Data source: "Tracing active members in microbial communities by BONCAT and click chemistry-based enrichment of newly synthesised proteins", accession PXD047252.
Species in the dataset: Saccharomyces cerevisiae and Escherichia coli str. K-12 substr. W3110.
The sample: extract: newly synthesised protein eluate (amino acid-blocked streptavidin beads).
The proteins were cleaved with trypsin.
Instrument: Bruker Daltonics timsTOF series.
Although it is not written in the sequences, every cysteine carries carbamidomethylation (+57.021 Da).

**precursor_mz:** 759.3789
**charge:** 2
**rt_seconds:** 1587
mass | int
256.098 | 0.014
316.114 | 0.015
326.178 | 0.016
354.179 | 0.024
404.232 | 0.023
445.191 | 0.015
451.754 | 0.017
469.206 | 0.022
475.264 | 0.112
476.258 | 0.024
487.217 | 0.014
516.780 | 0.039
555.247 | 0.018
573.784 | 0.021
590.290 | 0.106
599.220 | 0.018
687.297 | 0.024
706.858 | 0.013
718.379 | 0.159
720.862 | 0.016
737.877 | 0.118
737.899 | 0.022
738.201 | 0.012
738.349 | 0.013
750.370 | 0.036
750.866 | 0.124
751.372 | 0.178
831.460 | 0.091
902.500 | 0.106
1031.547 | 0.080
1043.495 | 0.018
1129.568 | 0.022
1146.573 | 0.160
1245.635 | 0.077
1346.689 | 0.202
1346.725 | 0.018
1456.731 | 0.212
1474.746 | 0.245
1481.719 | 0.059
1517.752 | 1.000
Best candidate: [Carbamyl]-QTVDEALKDAQTR
How sure: probable
Modifications: carbamylation on the N-terminus
Precursor mass error: -3.2 ppm
Intensity explained: 76%
Protein: Maltose/maltodextrin-binding periplasmic protein (malE, P0AEY0)
Protein's organism: Escherichia coli
Observed mass: 1516.743 Da
Peak labels:
* 404.232 = y3
* 475.264 = y4
* 590.290 = y5
* 718.379 = y6
* 831.460 = y7
* 902.500 = y8
* 451.754 = y8²⁺
* 1031.547 = y9
* 1146.573 = y10
* 573.784 = y10²⁺
* 1245.635 = y11
* 1346.689 = y12
* 487.217 = b4
* 687.297 = b6
* 1043.495 = b9
* 1129.568 = y10-NH3
* 256.098 = b2-NH3
* 354.179 = b3-H2O
* 469.206 = b4-H2O
* 599.220 = b5-NH3
* 750.370 = p-H2O²⁺
* 750.866 = p-NH3²⁺
* 1517.752 = p
* 316.114 = int(DEA)
* 445.191 = int(TVDE)
* 751.372 = p-NH3²⁺+i